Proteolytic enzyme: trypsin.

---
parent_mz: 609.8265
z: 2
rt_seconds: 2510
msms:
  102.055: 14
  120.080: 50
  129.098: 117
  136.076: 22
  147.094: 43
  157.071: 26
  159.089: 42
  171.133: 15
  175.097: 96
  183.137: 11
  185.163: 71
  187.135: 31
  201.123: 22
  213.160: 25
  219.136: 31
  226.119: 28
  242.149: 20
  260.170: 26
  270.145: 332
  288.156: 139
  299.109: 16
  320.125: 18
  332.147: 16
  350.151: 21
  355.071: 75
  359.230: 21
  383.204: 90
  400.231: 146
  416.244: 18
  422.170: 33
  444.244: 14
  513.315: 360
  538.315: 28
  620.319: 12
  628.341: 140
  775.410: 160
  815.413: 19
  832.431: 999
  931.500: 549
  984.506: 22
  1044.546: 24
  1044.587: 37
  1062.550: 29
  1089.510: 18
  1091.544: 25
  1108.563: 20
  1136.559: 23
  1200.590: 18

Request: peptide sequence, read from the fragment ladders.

The precursor at m/z 609.8265 with charge 2+ has a neutral mass of 1217.638 Da.

y series, read from the C-terminus, beginning at water plus a proton (19.018):
y? 400.231: +381.213 = a gap (residues unknown)
y? 513.315: +113.084 = L/I
y? 628.341: +115.026 = D
y? 775.410: +147.069 = F
y? 832.431: +57.021 = G
y? 931.500: +99.069 = V
y? 1044.587: +113.087 = L/I
Spacing between the final y ion and MH+: 174.06 = a gap that fits A + C, or S + S (order open)

For the b series, read from the N-terminus and start from a proton (1.007):
b? 288.156: +287.149 = a gap that fits M + R (order open)
b? 444.244: +156.088 = a gap that fits R, or G + V (order open)
b? 1044.546: +600.302 = a gap (residues unknown)
Difference between MH+ less water and the last b ion: 156.09 = R

The complement of y 400.231 lies 225.12 from b 1044.546: a gap that fits P + Q (order open)

From these steps alone: {174.06}LVGFDL{225.12}R. Leu and Ile weigh the same, so both are written L.

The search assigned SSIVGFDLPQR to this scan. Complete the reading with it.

The gap of 174.06 is SS, calculated 174.064.
The gap of 225.12 is PQ, calculated 225.111.
Whole peptide: calculated 1217.640 Da, measured 1217.638.

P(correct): 0.99
Interpreted peaks:
120.080  imm F
201.123  int SI
213.160  int IV
226.119  int PQ
270.145  b3-H2O+
288.156  b3+
320.125  int GFD
383.204  y3-NH3+
400.231  y3+
444.244  b5+
513.315  y4+
628.341  y5+
775.410  y6+
832.431  y7+
931.500  y8+
1044.546  b10+
1044.587  y9+